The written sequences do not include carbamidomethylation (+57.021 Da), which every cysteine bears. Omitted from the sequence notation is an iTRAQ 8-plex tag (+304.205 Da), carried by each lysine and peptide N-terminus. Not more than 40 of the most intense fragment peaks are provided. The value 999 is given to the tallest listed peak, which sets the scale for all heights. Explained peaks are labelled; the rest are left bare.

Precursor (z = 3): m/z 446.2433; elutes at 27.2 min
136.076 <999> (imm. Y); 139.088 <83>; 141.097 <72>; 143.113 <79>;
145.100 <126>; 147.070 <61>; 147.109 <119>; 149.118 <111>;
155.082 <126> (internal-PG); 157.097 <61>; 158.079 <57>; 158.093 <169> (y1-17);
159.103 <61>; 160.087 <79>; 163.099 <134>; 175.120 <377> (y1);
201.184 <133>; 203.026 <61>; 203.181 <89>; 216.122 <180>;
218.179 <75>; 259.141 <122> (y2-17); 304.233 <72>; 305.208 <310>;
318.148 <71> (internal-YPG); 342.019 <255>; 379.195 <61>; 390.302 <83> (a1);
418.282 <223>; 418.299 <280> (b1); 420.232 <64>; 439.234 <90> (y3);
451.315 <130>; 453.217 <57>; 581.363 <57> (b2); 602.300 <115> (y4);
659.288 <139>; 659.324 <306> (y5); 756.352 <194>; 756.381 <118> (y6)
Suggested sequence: LYPGYYTR
Confidence in the match: 0.99
Molecular formula: C57[13C]7H93N14[15N]O16; Monoisotopic mass: 1335.7130 Da; Share of listed intensity explained: 49%; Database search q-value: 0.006; Taxon: Felis catus; Measured neutral mass: 1335.708 Da

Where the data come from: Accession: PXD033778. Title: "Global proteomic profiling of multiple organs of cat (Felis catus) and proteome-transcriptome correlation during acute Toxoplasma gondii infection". Sample from Felis catus. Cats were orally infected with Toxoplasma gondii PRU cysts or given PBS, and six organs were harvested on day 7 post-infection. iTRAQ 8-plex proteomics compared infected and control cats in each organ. Sample details: time: 7 days post-infection. Proteolysis: trypsin. The instrument in this experiment was TripleTOF 5600.